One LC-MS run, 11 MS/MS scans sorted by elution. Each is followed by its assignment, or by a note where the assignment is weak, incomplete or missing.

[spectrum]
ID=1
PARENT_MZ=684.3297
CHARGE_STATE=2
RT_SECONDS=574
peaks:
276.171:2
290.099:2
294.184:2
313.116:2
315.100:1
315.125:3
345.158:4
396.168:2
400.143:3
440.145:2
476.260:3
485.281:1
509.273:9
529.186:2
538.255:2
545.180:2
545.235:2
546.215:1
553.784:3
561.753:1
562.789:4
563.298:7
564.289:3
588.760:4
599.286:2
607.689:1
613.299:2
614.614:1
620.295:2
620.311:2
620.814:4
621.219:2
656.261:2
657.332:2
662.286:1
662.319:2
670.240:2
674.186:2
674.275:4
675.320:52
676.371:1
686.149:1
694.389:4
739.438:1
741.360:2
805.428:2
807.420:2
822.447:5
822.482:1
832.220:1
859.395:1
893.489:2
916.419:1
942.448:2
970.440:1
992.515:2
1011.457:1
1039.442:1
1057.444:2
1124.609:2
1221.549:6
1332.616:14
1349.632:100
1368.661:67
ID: QDSSGAQK[+57.0215]GASFK, probability 90%
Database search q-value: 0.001
Order taken from the database: S3-G5, A10-S11
Assigned peaks: y2-H2O+ 276.171 | int DSS 290.099 | y2+ 294.184 | b3-H2O+ 313.116 | b4-H2O+ 400.143 | y5+ 509.273 | b6-NH3+ 529.186 | b6+ 546.215 | y11-H2O++ 553.784 | y11++ 562.789 | y12++ 620.295 | b7-H2O+ 656.261 | b7+ 674.275 | parent-H2O++ 675.320 | y6-H2O+ 676.371 | y6+ 694.389 | y7-NH3+ 805.428 | y7+ 822.447 | b8+ 859.395 | y8+ 893.489 | b9+ 916.419 | b11-NH3+ 1057.444 | b12+ 1221.549

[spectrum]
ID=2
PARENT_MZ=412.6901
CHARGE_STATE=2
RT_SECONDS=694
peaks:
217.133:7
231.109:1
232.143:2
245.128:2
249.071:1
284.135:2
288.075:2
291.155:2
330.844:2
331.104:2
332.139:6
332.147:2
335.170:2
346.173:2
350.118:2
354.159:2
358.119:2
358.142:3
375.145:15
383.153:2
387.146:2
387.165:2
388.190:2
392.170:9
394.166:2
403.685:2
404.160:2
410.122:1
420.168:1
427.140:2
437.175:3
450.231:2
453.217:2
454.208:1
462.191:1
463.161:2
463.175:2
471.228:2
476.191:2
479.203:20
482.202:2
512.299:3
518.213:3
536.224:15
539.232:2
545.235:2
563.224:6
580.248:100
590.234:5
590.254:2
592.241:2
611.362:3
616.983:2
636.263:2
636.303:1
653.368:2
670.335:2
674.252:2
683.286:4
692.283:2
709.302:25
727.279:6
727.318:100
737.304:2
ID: PFTSC[+57.0215]GR, probability 98%
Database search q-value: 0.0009
Order taken from the database: G6-R7
Assigned peaks: a2+ 217.133 | y2+ 232.143 | b2+ 245.128 | b3+ 346.173 | y3-NH3+ 375.145 | y3+ 392.170 | parent-H2O++ 403.685 | y4+ 479.203 | y5-NH3+ 563.224 | y5+ 580.248 | y6-H2O+ 709.302 | y6+ 727.318

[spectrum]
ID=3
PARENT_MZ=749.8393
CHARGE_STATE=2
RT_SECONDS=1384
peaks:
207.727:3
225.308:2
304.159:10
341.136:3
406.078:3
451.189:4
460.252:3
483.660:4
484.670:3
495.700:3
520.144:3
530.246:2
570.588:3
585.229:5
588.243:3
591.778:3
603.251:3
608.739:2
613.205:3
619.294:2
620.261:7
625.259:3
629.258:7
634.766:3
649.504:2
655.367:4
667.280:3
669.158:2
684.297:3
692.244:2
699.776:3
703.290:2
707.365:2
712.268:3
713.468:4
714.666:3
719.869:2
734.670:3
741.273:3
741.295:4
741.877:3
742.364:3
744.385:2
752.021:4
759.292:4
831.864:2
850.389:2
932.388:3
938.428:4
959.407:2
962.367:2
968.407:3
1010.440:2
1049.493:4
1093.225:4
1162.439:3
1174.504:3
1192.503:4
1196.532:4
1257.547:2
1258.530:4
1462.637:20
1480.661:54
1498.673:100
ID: unidentified

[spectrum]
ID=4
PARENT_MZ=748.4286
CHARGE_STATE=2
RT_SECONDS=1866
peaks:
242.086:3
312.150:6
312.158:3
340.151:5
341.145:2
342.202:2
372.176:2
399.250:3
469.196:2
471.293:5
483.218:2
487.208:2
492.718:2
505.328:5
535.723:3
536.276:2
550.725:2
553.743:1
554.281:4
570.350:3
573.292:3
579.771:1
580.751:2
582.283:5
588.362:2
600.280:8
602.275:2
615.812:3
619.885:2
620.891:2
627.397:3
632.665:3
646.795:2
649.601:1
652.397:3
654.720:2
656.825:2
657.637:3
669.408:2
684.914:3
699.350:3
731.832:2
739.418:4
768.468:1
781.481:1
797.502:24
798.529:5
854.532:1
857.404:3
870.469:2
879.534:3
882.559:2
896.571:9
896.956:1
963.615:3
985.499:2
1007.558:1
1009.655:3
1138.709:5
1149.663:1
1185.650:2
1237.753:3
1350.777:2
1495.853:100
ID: EEVEIVGIRPVQK, probability 99%
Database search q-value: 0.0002
Order taken from the database: G7-I8, P10-K13
Assigned peaks: b3-H2O+ 340.151 | int VEI 342.202 | y7++ 399.250 | b4-H2O+ 469.196 | y4+ 471.293 | b4+ 487.208 | y9++ 505.328 | b5-H2O+ 582.283 | b5+ 600.280 | y5+ 627.397 | b6+ 699.350 | parent-H2O++ 739.418 | y7+ 797.502 | y8-NH3+ 879.534 | y8+ 896.571 | b9-H2O+ 1007.558 | y9+ 1009.655 | y10+ 1138.709 | y11+ 1237.753 | parent+ 1495.853

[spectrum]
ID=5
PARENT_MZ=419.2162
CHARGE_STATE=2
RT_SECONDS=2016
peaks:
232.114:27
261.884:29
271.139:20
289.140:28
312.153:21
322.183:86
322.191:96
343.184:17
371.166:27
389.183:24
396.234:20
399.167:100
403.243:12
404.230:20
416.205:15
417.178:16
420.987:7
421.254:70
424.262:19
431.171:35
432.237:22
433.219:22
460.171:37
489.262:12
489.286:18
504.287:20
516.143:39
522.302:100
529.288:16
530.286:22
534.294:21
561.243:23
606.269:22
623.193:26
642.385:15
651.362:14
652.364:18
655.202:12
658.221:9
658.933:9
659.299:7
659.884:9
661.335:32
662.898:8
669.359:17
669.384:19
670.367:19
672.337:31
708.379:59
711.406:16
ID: no peptide assigned

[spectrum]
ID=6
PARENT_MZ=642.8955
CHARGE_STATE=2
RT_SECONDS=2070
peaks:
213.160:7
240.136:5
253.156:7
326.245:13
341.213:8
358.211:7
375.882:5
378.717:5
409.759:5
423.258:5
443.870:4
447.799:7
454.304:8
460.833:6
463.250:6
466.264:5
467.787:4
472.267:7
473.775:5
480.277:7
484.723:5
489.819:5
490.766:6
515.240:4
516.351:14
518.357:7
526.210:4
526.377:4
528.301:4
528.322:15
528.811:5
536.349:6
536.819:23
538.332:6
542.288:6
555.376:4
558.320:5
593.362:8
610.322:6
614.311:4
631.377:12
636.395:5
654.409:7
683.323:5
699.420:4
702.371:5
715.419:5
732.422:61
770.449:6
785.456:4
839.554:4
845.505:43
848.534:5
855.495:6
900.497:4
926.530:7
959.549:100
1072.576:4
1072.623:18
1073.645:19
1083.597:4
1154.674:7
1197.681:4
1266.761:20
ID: VLINLTDAK[+57.0215]IK, probability 65%; alternatively VLINLTDAKIK[+57.0215], probability 5%; alternatively none of these, probability 30%
Too few site-determining ions to place the modification firmly.
Assigned peaks, assuming the first: b2+ 213.160 | b3+ 326.245 | y7++ 423.258 | int LINL 454.304 | y8++ 480.277 | y4+ 516.351 | y9-NH3++ 528.301 | b5-NH3+ 536.349 | y9++ 536.819 | y10++ 593.362 | y5+ 631.377 | b6+ 654.409 | y6+ 732.422 | y7+ 845.505 | y8+ 959.549 | y9+ 1072.623

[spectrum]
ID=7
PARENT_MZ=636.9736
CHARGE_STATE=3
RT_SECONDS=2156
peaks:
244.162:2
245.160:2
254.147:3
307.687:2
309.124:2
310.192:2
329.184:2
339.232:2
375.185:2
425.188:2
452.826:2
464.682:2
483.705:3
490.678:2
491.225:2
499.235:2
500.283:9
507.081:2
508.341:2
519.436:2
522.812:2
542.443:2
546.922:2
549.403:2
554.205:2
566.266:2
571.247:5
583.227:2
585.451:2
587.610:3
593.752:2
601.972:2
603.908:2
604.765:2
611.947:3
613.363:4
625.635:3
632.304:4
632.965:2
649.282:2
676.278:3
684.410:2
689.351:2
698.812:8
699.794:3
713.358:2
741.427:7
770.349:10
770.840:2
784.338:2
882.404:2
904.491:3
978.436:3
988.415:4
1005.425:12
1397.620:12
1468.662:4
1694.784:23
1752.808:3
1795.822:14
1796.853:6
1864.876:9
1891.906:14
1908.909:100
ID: LTGVAAPINDYGAIQQPK plus an iron(III) ion in place of three protons (+52.911 Da), site not determined, probability 90%
Assigned peaks: y2+ 244.162 | b3-H2O+ 254.147 | int TGVA 329.184 | y4+ 500.283 | y5+ 613.363 | y6+ 684.410 | y12++ 698.812 | y7+ 741.427 | y8+ 904.491 | b10+ 1005.425 | y16+ 1694.784 | y17+ 1795.822 | parent+ 1908.909

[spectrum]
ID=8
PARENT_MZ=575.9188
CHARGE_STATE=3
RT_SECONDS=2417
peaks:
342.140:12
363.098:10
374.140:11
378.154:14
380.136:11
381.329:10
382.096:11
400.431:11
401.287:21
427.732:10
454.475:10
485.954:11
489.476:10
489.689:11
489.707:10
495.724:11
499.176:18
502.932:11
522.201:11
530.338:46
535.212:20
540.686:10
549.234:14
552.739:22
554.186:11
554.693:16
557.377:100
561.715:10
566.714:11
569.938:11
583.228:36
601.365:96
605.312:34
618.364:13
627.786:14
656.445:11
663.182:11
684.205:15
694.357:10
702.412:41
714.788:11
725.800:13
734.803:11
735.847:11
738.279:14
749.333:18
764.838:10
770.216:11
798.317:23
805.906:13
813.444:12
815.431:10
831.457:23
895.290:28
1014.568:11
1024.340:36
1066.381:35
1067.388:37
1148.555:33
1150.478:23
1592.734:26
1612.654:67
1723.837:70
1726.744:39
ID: ISGWADPDETAEIIR with an iron(III) ion in place of three protons (+52.911 Da) (unlocalised), probability 90%
Assigned peaks: y3+ 401.287 | y4+ 530.338 | y5+ 601.365 | y6+ 702.412 | y12-H2O++ 725.800 | y12++ 734.803 | y14-NH3++ 798.317 | y7-H2O+ 813.444 | y7+ 831.457 | b8+ 895.290 | b9+ 1024.340 | y14+ 1612.654

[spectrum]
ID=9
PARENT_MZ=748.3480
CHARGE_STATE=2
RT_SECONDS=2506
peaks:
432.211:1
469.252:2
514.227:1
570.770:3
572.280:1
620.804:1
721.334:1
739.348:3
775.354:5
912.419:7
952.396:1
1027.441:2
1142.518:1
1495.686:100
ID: C[+39.9949]LVLDHDDLDAAR, probability 40%; alternatively none of these, probability 60%
Assigned peaks: b4+ 469.252 | y9++ 514.227 | y10++ 570.770 | b6+ 721.334 | parent-H2O++ 739.348 | y7+ 775.354 | y8+ 912.419 | y9+ 1027.441 | parent+ 1495.686

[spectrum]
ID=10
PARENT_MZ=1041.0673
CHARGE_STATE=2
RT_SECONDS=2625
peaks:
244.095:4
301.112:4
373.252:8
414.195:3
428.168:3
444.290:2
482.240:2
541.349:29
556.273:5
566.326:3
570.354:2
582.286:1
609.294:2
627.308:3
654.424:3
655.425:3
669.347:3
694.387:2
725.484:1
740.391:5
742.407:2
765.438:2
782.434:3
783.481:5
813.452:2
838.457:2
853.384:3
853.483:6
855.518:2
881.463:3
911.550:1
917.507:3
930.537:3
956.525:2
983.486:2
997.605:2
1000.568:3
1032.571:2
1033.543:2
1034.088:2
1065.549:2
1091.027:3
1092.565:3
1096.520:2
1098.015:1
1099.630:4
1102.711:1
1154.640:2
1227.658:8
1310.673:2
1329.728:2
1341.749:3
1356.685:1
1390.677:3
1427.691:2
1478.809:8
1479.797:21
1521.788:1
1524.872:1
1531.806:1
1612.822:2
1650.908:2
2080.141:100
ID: IAAGDQALIETSQGALPAVVR with an M+1 precursor, probability 85%; alternatively none of these, probability 15%
Order taken from the database: I1-Q6, E10-A15, V19-R21
Assigned peaks: int GDQ 301.112 | y3+ 373.252 | y4+ 444.290 | y5+ 541.349 | b6+ 556.273 | b7-H2O+ 609.294 | b7+ 627.308 | y6+ 654.424 | y6+ iso1 655.425 | b8+ 740.391 | b9+ 853.483 | b11-H2O+ 1065.549 | y12+ 1227.658 | b16-H2O+ 1521.788 | y15+ 1524.872 | parent+ 2080.141

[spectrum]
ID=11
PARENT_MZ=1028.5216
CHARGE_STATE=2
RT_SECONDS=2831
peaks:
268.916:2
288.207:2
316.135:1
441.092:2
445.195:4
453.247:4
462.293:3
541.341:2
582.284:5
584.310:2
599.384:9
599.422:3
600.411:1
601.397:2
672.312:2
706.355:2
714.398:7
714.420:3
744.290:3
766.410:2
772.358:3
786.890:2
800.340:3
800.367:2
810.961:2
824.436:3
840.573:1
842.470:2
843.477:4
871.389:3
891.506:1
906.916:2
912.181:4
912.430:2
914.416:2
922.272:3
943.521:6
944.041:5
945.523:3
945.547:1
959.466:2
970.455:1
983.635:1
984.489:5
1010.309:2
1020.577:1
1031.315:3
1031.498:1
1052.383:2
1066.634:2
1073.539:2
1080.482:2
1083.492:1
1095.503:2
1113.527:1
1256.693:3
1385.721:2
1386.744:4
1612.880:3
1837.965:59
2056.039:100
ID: SMPQGGLEALETQDPLTIR, probability 99%
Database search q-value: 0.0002
Order taken from the database: S1-M2, G5-L7, P15-T17, I18-R19
Assigned peaks: y2+ 288.207 | b3+ 316.135 | int PQGGL 453.247 | y5+ 599.384 | y6+ 714.420 | b8+ 800.367 | y7+ 842.470 | b9+ 871.389 | y8+ 943.521 | b10+ 984.489 | b11-H2O+ 1095.503 | b11+ 1113.527 | y11+ 1256.693 | y12+ 1385.721 | y15+ 1612.880 | y17+ 1837.965 | parent+ 2056.039

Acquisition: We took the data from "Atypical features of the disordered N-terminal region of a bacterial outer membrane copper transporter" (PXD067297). Material from Caulobacter vibrioides NA1000 was analysed. Caulobacter vibrioides strains with mutated or truncated PcoB (outer membrane copper transporter) and PcoA were compared by proteomics of periplasmic/outer membrane fractions. The study asks how the PcoB N-terminal domain affects PcoA and PcoB abundance and stability. Periplasmic/OM extraction with Zwittergent, FASP digestion with trypsin or trypsin/Glu-C, nanoElute C18 column, timsTOF Pro PASEF, Mascot search. The sample: strain: NA1000; medium: PYE. The peptides come from proteins digested with trypsin. The peptides were measured on timsTOF Pro.